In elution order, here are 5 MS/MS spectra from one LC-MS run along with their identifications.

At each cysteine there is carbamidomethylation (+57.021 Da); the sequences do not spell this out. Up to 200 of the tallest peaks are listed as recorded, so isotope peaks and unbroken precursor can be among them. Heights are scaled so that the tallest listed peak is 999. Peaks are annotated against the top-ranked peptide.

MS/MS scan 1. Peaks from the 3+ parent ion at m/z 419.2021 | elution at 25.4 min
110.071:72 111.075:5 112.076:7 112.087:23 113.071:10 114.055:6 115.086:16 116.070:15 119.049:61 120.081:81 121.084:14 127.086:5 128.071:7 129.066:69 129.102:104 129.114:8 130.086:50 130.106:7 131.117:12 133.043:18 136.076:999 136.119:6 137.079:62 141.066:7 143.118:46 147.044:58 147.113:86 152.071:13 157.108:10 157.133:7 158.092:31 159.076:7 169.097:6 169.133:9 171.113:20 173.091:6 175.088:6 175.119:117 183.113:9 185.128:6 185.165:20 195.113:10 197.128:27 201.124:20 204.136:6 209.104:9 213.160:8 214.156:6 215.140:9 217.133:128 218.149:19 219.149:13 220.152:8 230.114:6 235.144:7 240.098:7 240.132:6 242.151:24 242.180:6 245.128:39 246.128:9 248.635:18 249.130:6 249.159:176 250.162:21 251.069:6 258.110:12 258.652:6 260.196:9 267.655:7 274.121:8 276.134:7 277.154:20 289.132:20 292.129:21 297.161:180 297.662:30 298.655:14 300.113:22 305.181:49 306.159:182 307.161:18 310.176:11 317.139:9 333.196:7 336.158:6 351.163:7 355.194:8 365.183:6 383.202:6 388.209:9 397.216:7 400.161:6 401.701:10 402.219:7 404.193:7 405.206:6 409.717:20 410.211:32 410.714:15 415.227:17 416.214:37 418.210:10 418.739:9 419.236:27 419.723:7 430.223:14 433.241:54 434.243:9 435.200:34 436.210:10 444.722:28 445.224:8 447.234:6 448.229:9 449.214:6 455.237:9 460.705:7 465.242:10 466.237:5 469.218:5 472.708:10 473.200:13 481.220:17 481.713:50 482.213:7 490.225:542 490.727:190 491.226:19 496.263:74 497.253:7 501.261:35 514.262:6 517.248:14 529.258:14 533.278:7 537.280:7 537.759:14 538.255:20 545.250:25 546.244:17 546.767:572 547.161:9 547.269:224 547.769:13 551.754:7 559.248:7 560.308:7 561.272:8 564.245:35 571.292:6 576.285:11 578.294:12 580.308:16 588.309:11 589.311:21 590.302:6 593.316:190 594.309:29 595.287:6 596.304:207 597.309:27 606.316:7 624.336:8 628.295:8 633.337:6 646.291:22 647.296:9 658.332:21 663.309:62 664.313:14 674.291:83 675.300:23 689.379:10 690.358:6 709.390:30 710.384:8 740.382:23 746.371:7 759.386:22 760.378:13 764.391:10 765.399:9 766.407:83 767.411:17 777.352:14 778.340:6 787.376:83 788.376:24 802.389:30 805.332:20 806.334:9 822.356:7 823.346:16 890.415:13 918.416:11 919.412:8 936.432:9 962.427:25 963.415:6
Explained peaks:
immonium Y: 136.076
y8 2+: 546.767
y7 2+: 490.225
y8 2+ iso1: 547.269
y7 2+ iso1: 490.727
y2: 306.159
a2: 249.159
y1: 175.119
immonium Y iso1: 137.079
y5: 663.309
y7-NH3 2+: 481.713
y4: 564.245
y3: 435.200
y6 2+: 410.211
y1-NH3: 158.092
y6-NH3: 802.389
int. CRVE: 545.250
immonium R-NH3: 112.087
y5-NH3: 646.291
a2 iso1: 250.162
b2: 277.154
y8-NH3 2+: 538.255
y2-NH3: 289.132
y7 2+ iso2: 491.226
immonium C(cam): 133.043
y2 iso1: 307.161
y7-H2O 2+: 481.220
y6 2+ iso1: 410.714
y5 iso1: 664.313
int. LCR: 430.223
y8-H2O 2+: 537.759
y8 2+ iso2: 547.769
y6-NH3 2+: 401.701
y1-H2O: 157.108
int. LC-CO: 246.128
int. CR: 317.139
y5-NH3 iso1: 647.296
immonium R: 129.114
p 2+: 628.295
int. LC: 274.121
y7-NH3 2+ iso1: 482.213
int. RVEE: 514.262
Rank 1: YLCRVEEMR
Confidence: very high, 99%
Also possible: none found

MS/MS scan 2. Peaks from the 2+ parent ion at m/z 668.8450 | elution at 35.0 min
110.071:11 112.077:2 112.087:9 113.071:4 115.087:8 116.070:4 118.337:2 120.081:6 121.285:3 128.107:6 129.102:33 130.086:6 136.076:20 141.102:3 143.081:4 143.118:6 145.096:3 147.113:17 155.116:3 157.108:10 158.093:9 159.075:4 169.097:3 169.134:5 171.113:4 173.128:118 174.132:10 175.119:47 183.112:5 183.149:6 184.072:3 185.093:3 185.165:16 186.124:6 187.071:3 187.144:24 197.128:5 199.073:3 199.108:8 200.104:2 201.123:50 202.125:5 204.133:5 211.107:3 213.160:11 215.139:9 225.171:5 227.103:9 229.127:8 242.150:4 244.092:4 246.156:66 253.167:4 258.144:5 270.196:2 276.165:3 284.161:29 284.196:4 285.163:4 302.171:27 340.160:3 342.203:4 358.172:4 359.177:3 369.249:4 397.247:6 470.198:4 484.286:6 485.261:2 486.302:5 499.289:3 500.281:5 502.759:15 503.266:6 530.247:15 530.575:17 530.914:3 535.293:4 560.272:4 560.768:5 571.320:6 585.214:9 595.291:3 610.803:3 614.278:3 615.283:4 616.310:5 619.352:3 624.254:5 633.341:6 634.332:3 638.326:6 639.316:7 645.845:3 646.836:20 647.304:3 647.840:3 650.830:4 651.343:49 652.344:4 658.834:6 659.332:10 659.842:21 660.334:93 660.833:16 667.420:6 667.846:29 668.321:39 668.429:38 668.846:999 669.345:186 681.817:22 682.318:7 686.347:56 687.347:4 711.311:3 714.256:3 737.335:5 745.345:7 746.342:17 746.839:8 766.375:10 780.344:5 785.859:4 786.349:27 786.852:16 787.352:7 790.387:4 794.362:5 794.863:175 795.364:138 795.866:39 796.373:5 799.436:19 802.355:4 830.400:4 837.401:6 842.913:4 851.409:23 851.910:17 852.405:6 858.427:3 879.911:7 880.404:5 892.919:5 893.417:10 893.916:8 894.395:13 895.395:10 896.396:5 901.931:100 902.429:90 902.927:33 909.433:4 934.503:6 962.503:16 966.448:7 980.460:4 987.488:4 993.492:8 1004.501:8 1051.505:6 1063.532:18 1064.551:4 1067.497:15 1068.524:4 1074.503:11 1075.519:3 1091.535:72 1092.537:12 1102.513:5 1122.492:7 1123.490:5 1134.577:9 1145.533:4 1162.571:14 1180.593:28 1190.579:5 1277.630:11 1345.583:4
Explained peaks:
p 2+: 668.846
p 2+ iso1: 669.345
p-NH3 2+: 660.334
b9: 1091.535
y2: 246.156
b6: 686.347
y5: 651.343
y1: 175.119
y10: 1180.593
p-H2O 2+: 659.842
immonium Y: 136.076
b7: 799.436
p-NH3 2+ iso1: 660.833
b8: 962.503
y9: 1067.497
b10: 1162.571
b9 iso1: 1092.537
b9-NH3: 1074.503
y6: 766.375
y1-H2O: 157.108
a10: 1134.577
y1-NH3: 158.093
immonium R-NH3: 112.087
y2-NH3: 229.127
y8: 966.448
b5: 571.320
y5-H2O: 633.341
a8: 934.503
b10-NH3: 1145.533
b6 iso1: 687.347
b2-NH3: 253.167
y5 iso1: 652.344
y3-NH3: 358.172
b2: 270.196
Rank 1: RLTAEDLYEAR
Confidence: very high, 98%
Also possible: none found

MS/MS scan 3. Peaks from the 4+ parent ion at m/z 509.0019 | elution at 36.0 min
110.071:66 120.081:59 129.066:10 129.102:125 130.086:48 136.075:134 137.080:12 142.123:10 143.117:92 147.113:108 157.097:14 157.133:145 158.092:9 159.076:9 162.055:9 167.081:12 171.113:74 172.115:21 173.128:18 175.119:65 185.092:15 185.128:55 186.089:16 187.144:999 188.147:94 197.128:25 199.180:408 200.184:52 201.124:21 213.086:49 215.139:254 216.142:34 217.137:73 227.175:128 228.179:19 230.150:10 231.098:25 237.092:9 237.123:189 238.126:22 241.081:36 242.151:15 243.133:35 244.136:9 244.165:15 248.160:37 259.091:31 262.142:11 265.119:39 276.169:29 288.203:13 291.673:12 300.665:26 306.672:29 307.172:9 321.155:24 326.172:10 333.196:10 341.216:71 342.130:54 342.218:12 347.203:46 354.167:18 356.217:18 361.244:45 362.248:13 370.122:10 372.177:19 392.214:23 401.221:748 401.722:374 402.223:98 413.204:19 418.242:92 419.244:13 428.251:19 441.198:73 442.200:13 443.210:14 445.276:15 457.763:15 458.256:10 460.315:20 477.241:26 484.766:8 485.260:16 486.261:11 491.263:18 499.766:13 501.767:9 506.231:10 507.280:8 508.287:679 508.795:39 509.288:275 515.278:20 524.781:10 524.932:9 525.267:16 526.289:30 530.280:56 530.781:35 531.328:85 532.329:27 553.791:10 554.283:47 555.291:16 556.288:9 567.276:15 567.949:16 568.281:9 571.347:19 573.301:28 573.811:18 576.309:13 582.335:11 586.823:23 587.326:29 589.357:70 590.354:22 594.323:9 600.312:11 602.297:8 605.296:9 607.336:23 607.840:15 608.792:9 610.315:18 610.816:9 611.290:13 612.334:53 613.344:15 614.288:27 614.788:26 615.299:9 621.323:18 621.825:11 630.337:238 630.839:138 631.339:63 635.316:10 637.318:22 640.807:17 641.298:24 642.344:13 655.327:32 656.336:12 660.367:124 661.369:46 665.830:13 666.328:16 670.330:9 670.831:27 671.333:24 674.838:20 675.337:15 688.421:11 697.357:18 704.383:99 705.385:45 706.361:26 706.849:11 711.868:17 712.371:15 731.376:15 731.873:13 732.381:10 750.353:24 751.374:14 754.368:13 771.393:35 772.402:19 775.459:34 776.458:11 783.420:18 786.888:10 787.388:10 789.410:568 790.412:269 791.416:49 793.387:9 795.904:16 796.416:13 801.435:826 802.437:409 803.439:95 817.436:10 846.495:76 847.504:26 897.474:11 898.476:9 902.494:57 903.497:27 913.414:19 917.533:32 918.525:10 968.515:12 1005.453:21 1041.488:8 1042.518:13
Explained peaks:
a2: 157.133
y1-H2O: 129.102
y1: 147.113
immonium H: 110.071
b2: 185.128
y1-NH3: 130.086
y12 2+: 674.838
y4-NH3: 428.251
y11 2+: 610.315
y14 2+: 795.904
y12-NH3 2+: 666.328
y13 2+: 731.376
y12 2+ iso1: 675.337
y4: 445.276
b4: 443.210
y12-H2O 2+: 665.830
y13 2+ iso1: 731.873
y5 2+: 291.673
y9: 968.515
y5: 582.335
y8: 897.474
y13 2+ iso2: 732.381
y14-H2O 2+ iso1: 787.388
y14-H2O 2+: 786.888
y11 2+ iso1: 610.816
y8 iso1: 898.476
y9 2+: 484.766
Rank 1: ALEEEIENHATDVHQAVK
Confidence: high, 90%
Also possible: none found
Likely also present: VAASVDLITK/2 at m/z 508.80, with b2 171.113, b3 242.151, y2 248.160, y3 361.244, y5 589.357, y6 688.421, y7 775.459, y8 846.495, y9 917.533

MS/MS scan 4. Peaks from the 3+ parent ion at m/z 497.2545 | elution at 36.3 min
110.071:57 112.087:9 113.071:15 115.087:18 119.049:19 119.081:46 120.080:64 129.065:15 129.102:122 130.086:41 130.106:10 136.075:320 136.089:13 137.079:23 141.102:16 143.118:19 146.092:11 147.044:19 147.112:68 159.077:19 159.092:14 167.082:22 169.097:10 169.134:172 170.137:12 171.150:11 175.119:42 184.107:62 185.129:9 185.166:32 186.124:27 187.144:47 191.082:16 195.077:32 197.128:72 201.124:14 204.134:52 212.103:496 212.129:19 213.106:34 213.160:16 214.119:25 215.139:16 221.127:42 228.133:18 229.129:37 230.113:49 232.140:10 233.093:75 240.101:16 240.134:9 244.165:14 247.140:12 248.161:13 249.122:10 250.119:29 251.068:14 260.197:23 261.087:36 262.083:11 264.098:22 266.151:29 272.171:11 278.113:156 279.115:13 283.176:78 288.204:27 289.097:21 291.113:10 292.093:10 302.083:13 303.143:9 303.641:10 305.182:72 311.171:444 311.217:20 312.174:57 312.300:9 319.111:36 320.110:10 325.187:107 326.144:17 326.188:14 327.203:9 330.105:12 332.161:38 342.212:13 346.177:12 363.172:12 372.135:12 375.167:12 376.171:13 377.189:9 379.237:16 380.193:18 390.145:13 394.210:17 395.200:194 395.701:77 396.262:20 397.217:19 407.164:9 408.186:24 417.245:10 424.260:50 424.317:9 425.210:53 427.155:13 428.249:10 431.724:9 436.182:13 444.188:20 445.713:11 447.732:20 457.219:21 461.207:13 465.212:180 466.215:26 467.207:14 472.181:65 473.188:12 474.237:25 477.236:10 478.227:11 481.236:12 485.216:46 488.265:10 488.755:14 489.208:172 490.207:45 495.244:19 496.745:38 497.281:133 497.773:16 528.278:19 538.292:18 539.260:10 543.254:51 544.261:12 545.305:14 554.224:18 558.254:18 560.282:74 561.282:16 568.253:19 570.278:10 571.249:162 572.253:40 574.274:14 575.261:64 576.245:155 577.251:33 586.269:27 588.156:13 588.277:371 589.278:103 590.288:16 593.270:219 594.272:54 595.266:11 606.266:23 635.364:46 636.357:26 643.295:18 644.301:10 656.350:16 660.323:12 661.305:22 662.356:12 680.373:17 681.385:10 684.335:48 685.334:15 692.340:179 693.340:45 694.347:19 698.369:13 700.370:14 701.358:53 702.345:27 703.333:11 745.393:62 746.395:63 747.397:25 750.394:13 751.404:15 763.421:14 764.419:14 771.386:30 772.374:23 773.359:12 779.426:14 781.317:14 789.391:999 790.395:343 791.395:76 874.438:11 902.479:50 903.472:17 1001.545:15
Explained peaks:
y7: 789.391
int. NP: 212.103
int. PNV: 311.171
b5: 588.277
y7 iso1: 790.395
immonium Y: 136.075
y5: 593.270
y7 2+: 395.200
y4: 465.212
y6: 692.340
int. PV-CO: 169.134
b4: 489.208
b5-NH3: 571.249
b2: 278.113
y5-NH3: 576.245
y1-H2O: 129.102
int. PVQ: 325.187
b5 iso1: 589.278
y7 2+ iso1: 395.701
y7 iso2: 791.395
a5: 560.282
y3: 305.182
int. PV: 197.128
y1: 147.112
b4-NH3: 472.181
y5-H2O: 575.261
int. NP-CO: 184.107
int. PNV iso1: 312.174
y5 iso1: 594.272
int. NPNV: 425.210
b6: 701.358
y2: 204.134
y8: 902.479
b6-NH3: 684.335
int. PVQC: 485.216
y6 iso1: 693.340
b4 iso1: 490.207
y1-NH3: 130.086
b5-NH3 iso1: 572.253
b2-NH3: 261.087
int. NP iso1: 213.106
y5-NH3 iso1: 577.251
int. VL-CO: 185.166
y7-H2O: 771.386
a2: 250.119
y2-H2O: 186.124
int. PVQCT: 586.269
y4 iso1: 466.215
int. NV: 214.119
immonium Y iso1: 137.079
int. QC: 289.097
int. TG: 159.077
y6 iso2: 694.347
int. VQ: 228.133
int. NPN: 326.144
int. VL: 213.160
a5 iso1: 561.282
y9: 1001.545
b6-NH3 iso1: 685.334
int. PVQ iso1: 326.188
b2 iso1: 279.115
int. QCT: 390.145
b4-NH3 iso1: 473.188
int. QCT-H2O: 372.135
b3: 375.167
int. PV-CO iso1: 170.137
int. CT: 262.083
y1-H2O iso1: 130.106
int. NVL: 327.203
Rank 1: YNPNVLPVQCTGK
Confidence: very high, 99%
Also possible: none found

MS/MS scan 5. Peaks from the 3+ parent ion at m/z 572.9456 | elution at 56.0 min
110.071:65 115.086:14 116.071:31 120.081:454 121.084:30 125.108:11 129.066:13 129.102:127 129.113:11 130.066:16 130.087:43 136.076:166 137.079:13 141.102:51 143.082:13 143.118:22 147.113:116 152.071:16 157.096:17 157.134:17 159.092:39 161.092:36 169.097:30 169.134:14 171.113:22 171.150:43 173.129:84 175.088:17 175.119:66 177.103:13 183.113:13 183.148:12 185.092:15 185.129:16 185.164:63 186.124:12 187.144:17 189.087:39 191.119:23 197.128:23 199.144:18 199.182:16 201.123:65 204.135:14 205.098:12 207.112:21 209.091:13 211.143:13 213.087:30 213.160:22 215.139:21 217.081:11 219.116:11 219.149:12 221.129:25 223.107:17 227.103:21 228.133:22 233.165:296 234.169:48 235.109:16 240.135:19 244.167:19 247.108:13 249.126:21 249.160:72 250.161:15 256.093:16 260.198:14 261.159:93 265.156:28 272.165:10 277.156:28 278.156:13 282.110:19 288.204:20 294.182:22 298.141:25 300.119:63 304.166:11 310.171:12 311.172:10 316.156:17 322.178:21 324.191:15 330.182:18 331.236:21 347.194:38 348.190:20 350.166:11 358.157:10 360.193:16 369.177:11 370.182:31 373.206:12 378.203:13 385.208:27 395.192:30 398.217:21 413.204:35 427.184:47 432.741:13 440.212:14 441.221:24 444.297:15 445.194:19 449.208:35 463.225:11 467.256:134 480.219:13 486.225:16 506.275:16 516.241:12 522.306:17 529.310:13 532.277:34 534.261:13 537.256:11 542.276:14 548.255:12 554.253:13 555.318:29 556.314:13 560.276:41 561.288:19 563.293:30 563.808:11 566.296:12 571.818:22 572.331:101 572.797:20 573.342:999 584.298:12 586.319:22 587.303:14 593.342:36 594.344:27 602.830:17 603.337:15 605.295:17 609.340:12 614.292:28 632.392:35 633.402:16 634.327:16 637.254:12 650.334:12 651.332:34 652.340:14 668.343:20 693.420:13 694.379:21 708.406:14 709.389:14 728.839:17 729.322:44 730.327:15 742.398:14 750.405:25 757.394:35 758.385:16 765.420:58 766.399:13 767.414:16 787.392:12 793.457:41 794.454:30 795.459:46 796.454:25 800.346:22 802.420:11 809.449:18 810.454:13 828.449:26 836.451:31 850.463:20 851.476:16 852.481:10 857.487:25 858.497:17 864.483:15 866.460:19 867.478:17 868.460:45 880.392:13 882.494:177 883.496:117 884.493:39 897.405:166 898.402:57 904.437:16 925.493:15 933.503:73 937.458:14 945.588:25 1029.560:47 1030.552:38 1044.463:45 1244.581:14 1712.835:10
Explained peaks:
immonium F: 120.081
a2: 233.165
y8: 897.405
y1-H2O: 129.102
y1: 147.113
b2: 261.159
immonium H: 110.071
int. PDS: 300.119
y8 iso1: 898.402
a2 iso1: 234.169
y9: 1044.463
y6: 729.322
y1-NH3: 130.087
b5: 560.276
int. PDSL: 413.204
y8 2+: 449.208
a5: 532.277
immonium F iso1: 121.084
y5: 614.292
y7: 800.346
y3: 398.217
int. PDS-H2O: 282.110
b13 2+: 728.839
y13 3+: 486.225
y6 iso1: 730.327
y11: 1244.581
y8-NH3: 880.392
int. PADSEH: 637.254
b7-H2O: 802.420
Rank 1: LFPDSLFPADSEHNK
Confidence: very high, 99%
Also possible: none found
Likely also present: LFSYTSIALK/2 at m/z 571.83, with y2 260.198, y3 331.236, b3 348.190, y6 632.392, y7 795.459, y8 882.494, y9 1029.560

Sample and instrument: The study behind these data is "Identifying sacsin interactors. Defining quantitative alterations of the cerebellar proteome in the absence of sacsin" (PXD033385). Species in the dataset: Homo sapiens and Mus musculus. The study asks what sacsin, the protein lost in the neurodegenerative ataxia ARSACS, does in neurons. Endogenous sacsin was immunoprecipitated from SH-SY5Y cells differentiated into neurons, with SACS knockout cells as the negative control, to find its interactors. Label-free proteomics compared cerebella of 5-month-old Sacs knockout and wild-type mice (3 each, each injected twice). Mouse cerebellum lysed in 8 M urea, in-solution trypsin digestion, label-free nLC-ESI-MS/MS on Orbitrap Exploris 480; sacsin immunoprecipitation eluates from differentiated SH-SY5Y cells analysed on Q Exactive HF. Sample conditions: strain: C57BL/6; material: cerebellum; genotype: Sacs knockout; extract: whole tissue lysate (8 M urea); method: Orbitrap Exploris 480. The sample was digested using trypsin. How were the ions fragmented? By HCD.